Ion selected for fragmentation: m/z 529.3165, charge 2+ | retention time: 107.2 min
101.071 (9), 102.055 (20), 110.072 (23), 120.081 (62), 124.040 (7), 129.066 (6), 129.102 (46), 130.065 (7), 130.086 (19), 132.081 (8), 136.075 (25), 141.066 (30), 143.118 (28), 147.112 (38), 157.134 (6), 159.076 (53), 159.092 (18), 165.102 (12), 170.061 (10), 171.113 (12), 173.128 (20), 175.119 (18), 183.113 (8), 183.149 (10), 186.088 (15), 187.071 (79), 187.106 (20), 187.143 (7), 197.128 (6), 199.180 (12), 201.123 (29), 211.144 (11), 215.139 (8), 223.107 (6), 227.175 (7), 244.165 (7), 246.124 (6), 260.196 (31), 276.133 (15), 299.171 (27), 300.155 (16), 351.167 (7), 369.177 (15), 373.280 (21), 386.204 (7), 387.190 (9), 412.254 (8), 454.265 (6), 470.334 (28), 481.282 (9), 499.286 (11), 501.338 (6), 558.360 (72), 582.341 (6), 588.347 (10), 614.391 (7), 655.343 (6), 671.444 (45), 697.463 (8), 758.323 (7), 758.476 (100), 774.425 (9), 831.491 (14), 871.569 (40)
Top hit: GELSIGQLLK
Posterior probability: 99%
Mods: none | Precursor error: +0.5 ppm | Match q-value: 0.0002 | Organism: Mus musculus | Stretches of unproven order: G1-E2
Labelled peaks: immonium Q at 101.071, immonium E at 102.055, y1-18 at 129.102, y1-17 at 130.086, internal IG-28 at 143.118, y1 at 147.112, a2 at 159.076, internal IG at 171.113, internal LS-28 at 173.128, internal LS-18 at 183.113, internal GQ at 186.088, b2 at 187.071, internal LL-28 at 199.180, internal LS at 201.123, internal LL at 227.175, y2 at 260.196, internal IGQ at 299.171, b3 at 300.155, b4-18 at 369.177, y3 at 373.280, internal SIGQ at 386.204, b4 at 387.190, internal IGQL at 412.254, y4 at 501.338, y5 at 558.360, y6 at 671.444, y7 at 758.476

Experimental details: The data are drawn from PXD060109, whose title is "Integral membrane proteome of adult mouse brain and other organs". organism=Mus musculus. Conditions of this sample: genotype: wild type; material: intestine; extract: integral membrane fraction (carbonate-extracted); time: adult. Enzyme: trypsin.